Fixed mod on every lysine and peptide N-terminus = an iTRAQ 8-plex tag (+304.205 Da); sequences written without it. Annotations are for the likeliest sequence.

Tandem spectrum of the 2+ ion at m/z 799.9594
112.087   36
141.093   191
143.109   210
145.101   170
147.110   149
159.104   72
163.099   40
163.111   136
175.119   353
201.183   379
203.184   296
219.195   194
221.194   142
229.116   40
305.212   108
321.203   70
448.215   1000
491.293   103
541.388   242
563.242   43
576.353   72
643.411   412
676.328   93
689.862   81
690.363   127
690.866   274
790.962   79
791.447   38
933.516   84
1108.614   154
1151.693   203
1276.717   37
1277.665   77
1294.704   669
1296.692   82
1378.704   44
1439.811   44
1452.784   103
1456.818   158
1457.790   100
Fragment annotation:
y1+ 175.119
y4+ 448.215
y5+ 563.242
y6+ 676.328
y7+ 1108.614
b1+ 491.293
b4+ 1151.693
b4++ 576.353
parent-H2O++ 790.962
parent-NH3++ 791.447
immonium R-NH3 112.087
whole tag 305.212
Peptide matches:
1) WKIDGSER: high
Mods: only the fixed ones
Error: +0.3 ppm
Explained intensity: 33%
Bonds covered: 5 of 7
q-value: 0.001
Neutral mass: 1597.904 Da
Residues whose order the peaks leave open: G5-E7

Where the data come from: Recorded for this sample: organism: Mus musculus; strain: C57BL/6; material: circulating small extracellular vesicles from blood; extract: ultracentrifugation-purified small extracellular vesicles, tryptic peptides; diet: control diet and high fat diet samples mixed (iTRAQ). Digest: trypsin. Instrument: Q Exactive.